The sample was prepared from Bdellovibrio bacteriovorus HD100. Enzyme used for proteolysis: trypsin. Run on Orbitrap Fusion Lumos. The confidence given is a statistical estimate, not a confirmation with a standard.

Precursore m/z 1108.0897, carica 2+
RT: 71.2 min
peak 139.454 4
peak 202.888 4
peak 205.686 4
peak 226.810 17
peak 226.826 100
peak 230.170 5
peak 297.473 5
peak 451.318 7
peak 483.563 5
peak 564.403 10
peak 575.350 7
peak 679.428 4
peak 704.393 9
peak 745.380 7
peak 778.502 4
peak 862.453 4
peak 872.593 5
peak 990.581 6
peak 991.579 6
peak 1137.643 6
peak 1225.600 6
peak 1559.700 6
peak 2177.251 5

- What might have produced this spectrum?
  1. [TMTpro]-GAAAEGTSEFPDVDLK[TMTpro] [firm]

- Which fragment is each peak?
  {"y1 +K[TMTpro]": 451.318, "y2 +L": 564.403, "y3 +D": 679.428, "y4 +V": 778.502, "y6 +PD": 990.581, "y7 +F": 1137.643, "b4": 575.350, "b5 +E": 704.393, "b7 +GT": 862.453, "b10 +SEF": 1225.600, "y6 M+1": 991.579}

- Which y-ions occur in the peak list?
  y1, y2, y3, y4, y6 and y7.

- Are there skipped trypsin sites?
  Zero.

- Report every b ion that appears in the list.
  b4, b5, b7 and b10.